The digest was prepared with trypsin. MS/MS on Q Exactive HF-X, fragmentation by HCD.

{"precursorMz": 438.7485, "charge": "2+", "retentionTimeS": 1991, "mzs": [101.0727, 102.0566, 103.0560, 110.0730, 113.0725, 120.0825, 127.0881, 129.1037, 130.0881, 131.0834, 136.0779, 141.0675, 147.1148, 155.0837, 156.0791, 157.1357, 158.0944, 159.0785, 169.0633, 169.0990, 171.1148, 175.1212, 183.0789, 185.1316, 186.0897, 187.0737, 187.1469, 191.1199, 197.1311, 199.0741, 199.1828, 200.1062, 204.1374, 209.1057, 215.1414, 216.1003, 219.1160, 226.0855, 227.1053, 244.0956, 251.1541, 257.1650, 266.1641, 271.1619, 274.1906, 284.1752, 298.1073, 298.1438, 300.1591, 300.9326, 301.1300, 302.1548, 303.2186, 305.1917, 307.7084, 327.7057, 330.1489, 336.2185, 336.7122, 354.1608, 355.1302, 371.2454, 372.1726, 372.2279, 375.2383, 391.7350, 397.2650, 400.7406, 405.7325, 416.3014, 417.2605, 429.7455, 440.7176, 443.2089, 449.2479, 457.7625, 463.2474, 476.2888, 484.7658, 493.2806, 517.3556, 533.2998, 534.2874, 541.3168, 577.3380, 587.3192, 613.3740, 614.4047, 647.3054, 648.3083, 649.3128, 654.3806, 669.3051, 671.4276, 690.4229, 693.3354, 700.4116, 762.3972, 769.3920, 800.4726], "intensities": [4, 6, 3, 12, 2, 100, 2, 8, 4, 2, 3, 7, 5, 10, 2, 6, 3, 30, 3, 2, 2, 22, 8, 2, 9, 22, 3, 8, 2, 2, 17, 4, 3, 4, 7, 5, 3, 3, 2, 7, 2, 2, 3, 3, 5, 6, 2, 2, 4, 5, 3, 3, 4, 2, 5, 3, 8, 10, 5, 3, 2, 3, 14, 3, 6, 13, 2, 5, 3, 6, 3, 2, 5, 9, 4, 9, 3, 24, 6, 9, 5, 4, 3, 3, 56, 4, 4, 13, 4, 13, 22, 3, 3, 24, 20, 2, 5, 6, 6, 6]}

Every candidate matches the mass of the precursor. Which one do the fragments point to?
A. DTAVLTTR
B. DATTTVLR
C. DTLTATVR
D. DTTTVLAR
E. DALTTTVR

DALTTTVR, option E.

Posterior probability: 99%
Assignments: 175.1212 (y1); 274.1906 (y2); 375.2383 (y3); 476.2888 (y4); 577.3380 (y5); 690.4229 (y6); 187.0737 (b2); 300.1591 (b3); 158.0944 (y1-NH3); 257.1650 (y2-NH3); 336.7122 (y6-H2O²⁺); 372.2279 (y7-H2O²⁺); 169.0633 (b2-H2O); 159.0785 (a2); 429.7455 (prec-H2O²⁺)